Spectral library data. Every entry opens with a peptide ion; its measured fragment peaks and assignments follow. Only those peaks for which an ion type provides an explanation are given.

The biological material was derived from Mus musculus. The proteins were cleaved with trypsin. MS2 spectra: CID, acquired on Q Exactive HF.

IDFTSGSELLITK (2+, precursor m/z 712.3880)
mz 248.156 abund 110 [y2]
mz 356.215 abund 182 [ELL internal]
mz 361.238 abund 187 [y3]
mz 376.185 abund 171 [b3]
mz 474.330 abund 176 [y4]
mz 546.247 abund 143 [b5-H2O]
mz 647.345 abund 142 [y12-NH3 2+]
mz 703.386 abund 185 [parent-H2O 2+]
mz 803.486 abund 339 [y7]
mz 860.509 abund 861 [y8]
mz 929.525 abund 134 [y9-H2O]
mz 947.543 abund 999 [y9]
mz 1048.589 abund 586 [y10]
Posterior probability: 99%

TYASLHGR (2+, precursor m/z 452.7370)
mz 237.123 abund 246 [a2]
mz 265.120 abund 23 [b2]
mz 276.158 abund 28 [y5-H2O 2+]
mz 336.155 abund 40 [b3]
mz 338.181 abund 37 [SLH internal]
mz 352.170 abund 62 [y3-NH3]
mz 369.200 abund 60 [y3]
mz 409.217 abund 30 [ASLH internal]
mz 482.284 abund 117 [y4]
mz 569.317 abund 494 [y5]
mz 623.323 abund 36 [y6-NH3]
mz 640.353 abund 999 [y6]
mz 786.396 abund 17 [y7-NH3]
mz 803.418 abund 121 [y7]
Posterior probability: 99%

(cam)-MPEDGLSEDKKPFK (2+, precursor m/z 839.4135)
mz 391.236 abund 446 [y3]
mz 519.332 abund 182 [y4]
mz 530.191 abund 612 [b4]
mz 587.212 abund 280 [b5]
mz 647.424 abund 403 [y5]
mz 688.345 abund 183 [y12-NH3 2+]
mz 766.354 abund 229 [b13 2+]
mz 830.409 abund 327 [parent-H2O 2+]
mz 978.512 abund 220 [y8]
mz 1489.749 abund 999 [y13]
Posterior probability: 85%
Next best: M(cam)PEDGLSEDKKPFK (5%)